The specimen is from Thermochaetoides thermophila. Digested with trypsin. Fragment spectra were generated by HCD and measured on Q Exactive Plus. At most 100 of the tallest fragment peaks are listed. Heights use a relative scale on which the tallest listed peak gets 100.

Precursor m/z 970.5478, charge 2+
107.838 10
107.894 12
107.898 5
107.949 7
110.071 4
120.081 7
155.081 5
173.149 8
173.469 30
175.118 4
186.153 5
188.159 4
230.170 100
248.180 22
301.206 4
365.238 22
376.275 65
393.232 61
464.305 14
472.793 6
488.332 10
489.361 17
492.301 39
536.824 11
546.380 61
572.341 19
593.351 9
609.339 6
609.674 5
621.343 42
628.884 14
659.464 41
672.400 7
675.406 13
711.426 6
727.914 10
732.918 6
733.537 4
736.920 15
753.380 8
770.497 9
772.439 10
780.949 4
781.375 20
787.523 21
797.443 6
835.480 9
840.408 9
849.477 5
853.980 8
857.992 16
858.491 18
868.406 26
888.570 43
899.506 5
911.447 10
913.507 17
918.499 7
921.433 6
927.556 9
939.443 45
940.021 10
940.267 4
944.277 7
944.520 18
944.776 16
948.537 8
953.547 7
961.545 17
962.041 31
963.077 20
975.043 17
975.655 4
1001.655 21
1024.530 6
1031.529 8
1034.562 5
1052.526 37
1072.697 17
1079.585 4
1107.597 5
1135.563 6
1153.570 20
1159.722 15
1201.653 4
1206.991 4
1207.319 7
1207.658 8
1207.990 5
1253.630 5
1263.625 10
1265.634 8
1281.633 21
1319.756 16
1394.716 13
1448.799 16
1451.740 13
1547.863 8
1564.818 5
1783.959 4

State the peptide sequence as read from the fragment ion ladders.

With a charge of 2+, the precursor at m/z 970.5478 amounts to 1939.081 Da as a neutral molecule.

y ladder (C-terminus first), start = water + proton (19.018):
y1 376.275: +357.257 = K(+229.16)
y2 489.361: +113.086 = L/I
y3 546.380: +57.019 = G
y4 659.464: +113.084 = L/I
y5 787.523: +128.059 = Q
y6 888.570: +101.047 = T
y7 1001.655: +113.085 = L/I
y8 1072.697: +71.042 = A
y9 1159.722: +87.025 = S
y10 1319.756: +160.034 = C(+57.02)
y11 1448.799: +129.043 = E
y12 1547.863: +99.064 = V
Delta (MH+ - last y): 392.23 = Y with the terminal +229.16

The b ladder begins at 1.007 (a proton) and is read from the N-terminus:
b1 393.232: +392.225 = Y with the terminal +229.16
b2 492.301: +99.069 = V
b3 621.343: +129.042 = E
b4 781.375: +160.032 = C(+57.02)
b5 868.406: +87.031 = S
b6 939.443: +71.037 = A
b7 1052.526: +113.083 = L/I
b8 1153.570: +101.044 = T
b9 1281.633: +128.063 = Q
b10 1394.716: +113.083 = L/I
b11 1451.740: +57.024 = G
b12 1564.818: +113.078 = L/I
From the last b ion up to MH+ less water: 357.26 = K(+229.16)

Peptide: [+229.1629]-YVEC[+57.0215]SALTQLGLK[+229.1629] | calculated mass: 1939.085 Da. Caveat: nothing in these steps tells L from I.

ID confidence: firm
Matched peaks: [(376.275, "y1"), (489.361, "y2"), (546.380, "y3"), (659.464, "y4"), (787.523, "y5"), (888.570, "y6"), (1001.655, "y7"), (1072.697, "y8"), (1159.722, "y9"), (1319.756, "y10"), (1448.799, "y11"), (1547.863, "y12"), (393.232, "b1"), (492.301, "b2"), (621.343, "b3"), (781.375, "b4"), (868.406, "b5"), (939.443, "b6"), (1052.526, "b7"), (1153.570, "b8"), (1281.633, "b9"), (1394.716, "b10"), (1451.740, "b11"), (1564.818, "b12"), (770.497, "y5-NH3"), (921.433, "b6-H2O"), (1135.563, "b8-H2O"), (1263.625, "b9-H2O"), (365.238, "a1"), (464.305, "a2"), (593.351, "a3"), (753.380, "a4"), (840.408, "a5"), (911.447, "a6"), (1024.530, "a7"), (1253.630, "a9"), (961.545, "precursor-H2O++"), (962.041, "precursor-NH3++"), (230.170, "cleaved tag")]